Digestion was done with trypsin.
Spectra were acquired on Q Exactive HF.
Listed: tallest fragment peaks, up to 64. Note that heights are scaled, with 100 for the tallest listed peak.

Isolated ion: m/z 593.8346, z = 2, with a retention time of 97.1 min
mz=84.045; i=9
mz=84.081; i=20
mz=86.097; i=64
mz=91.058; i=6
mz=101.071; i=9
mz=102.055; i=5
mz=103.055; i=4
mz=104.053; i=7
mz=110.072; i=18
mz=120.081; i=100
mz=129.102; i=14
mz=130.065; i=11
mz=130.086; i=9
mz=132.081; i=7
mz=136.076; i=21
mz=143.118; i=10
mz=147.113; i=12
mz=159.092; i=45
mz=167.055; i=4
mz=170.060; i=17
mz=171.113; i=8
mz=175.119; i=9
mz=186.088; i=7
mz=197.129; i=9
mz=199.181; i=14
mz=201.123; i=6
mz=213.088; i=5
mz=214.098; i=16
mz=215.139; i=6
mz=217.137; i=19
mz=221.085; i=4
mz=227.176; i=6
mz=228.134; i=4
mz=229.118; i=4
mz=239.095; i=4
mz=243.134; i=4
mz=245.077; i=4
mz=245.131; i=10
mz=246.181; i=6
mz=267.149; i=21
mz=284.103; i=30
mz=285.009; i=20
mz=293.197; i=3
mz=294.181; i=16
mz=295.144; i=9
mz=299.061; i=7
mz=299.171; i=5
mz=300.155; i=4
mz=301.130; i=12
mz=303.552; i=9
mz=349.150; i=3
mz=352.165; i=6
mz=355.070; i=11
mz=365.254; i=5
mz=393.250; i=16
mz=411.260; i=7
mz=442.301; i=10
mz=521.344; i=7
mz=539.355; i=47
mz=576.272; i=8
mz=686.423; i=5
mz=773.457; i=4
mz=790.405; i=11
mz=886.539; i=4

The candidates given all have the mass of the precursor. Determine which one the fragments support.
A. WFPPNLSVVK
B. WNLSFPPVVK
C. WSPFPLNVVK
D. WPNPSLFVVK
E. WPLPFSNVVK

The answer is B.

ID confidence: very strong
Peak identities:
m/z 120.081: imm F
m/z 86.097: imm L/I
m/z 539.355: y5
m/z 159.092: imm W
m/z 284.103: b2-NH3
m/z 84.081: imm K-NH3
m/z 294.181: internal PPV
m/z 393.250: internal PPVV
m/z 129.102: y1-H2O
m/z 147.113: y1
m/z 301.130: b2
m/z 442.301: y4
m/z 130.086: y1-NH3
m/z 197.129: internal PV
m/z 246.181: y2
m/z 201.123: internal LS
m/z 686.423: y6
m/z 228.134: internal NL
m/z 773.457: y7
m/z 886.539: y8